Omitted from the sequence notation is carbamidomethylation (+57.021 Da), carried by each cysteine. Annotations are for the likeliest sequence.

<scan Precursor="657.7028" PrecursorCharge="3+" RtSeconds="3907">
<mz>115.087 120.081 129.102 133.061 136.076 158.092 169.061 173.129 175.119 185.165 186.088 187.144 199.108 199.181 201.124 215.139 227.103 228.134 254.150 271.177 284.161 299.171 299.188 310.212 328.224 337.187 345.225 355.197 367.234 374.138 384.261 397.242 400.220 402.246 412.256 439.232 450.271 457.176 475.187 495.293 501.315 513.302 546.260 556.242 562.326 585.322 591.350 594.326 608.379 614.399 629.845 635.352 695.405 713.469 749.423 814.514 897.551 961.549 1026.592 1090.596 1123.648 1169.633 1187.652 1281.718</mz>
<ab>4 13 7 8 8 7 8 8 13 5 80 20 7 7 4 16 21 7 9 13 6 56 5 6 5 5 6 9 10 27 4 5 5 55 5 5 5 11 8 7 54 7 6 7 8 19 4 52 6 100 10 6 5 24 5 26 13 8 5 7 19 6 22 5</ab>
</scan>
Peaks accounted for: 175.119: y(1), 345.225: y(3), 402.246: y(4), 501.315: y(5), 614.399: y(6), 713.469: y(7), 814.514: y(8), 961.549: y(9), 1090.596: y(10), 1187.652: y(11), 594.326: y(11)++, 629.845: y(12)++, 186.088: b(2), 299.171: b(3), 412.256: b(4), 513.302: b(5), 299.188: y(6)-NH3++, 897.551: y(9)-CH4SO, 1026.592: y(10)-CH4SO, 1123.648: y(11)-CH4SO, 1169.633: y(11)-H2O, 562.326: y(11)-CH4SO++, 585.322: y(11)-H2O++, 1281.718: y(13)-CH4SO, 169.061: b(2)-NH3, 495.293: b(5)-H2O, 608.379: b(6)-H2O, 695.405: b(7)-H2O, 158.092: a(2), 271.177: a(3), 384.261: a(4), 173.129: internal LS-CO, 187.144: internal LT-CO, 199.108: internal PE-CO, 201.124: internal LS, 215.139: internal LT, 227.103: internal PE, 228.134: internal NL, 310.212: internal LLT-H2O, 328.224: internal LLT, 374.138: internal PEM[+15.9949], 475.187: internal PEM[+15.9949]T
Call: ANLLTLSAPEM[+15.9949]TVLVGGLR
Confidence: 99%
Other contenders: none found
Bonds covered: 15 of 18
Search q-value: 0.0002
Protein match: Catalase-peroxidase (katG, P9WIE5)
Taxon: Mycobacterium tuberculosis
Measured neutral mass: 1970.087 Da
Order taken from the database: A1-N2, L6-S7, G17-L18

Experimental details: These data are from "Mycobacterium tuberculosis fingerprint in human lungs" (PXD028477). The study covers Homo sapiens and Mycobacterium tuberculosis H37Rv. Conditions of this sample: material: exhaled breath condensate; extract: total protein, trypsin digest. The digestion used trypsin. MS/MS acquired on Q Exactive HF-X.